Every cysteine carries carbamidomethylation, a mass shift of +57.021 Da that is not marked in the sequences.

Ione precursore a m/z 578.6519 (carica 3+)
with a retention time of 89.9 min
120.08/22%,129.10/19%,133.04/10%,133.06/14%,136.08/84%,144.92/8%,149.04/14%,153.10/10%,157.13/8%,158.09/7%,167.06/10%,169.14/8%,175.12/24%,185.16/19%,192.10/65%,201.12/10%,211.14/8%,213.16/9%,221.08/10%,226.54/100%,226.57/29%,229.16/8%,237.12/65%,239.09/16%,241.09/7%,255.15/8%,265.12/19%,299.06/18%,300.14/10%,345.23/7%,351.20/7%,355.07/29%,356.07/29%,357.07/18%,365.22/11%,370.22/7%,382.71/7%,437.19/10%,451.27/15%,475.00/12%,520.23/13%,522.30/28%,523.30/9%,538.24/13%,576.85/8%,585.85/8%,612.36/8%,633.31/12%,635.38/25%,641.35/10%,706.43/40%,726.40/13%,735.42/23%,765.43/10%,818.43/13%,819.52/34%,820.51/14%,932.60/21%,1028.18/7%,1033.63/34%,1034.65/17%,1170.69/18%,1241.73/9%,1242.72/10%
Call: YTPMAHTLLALAYLR
ID confidence: 0.99
Next best: none in contention
Mods: none
Error: +0.2 ppm
Explained intensity: 43%
Organism: Fervidobacterium changbaicum
Observed mass: 1732.934 Da
Peak labels: Y immonium at 136.08 | y1-NH3 at 158.09 | y1 at 175.12 | a2 at 237.12 | b2 at 265.12 | PMA internal at 300.14 | PMAH internal at 437.19 | y3 at 451.27 | y4 at 522.30 | PMAHT internal at 538.24 | y10-H2O^2 at 576.85 | y10^2 at 585.85 | y11-H2O^2 at 612.36 | y5 at 635.38 | y6 at 706.43 | y13-H2O^2 at 726.40 | y13^2 at 735.42 | y7 at 819.52 | y8 at 932.60 | y9 at 1033.63 | y10 at 1170.69 | y11 at 1241.73

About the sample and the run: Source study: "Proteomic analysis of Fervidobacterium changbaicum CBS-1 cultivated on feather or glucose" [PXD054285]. The sample material stems from Fervidobacterium changbaicum. Proteolysis was carried out with trypsin. Source instrument: Orbitrap Exploris 480.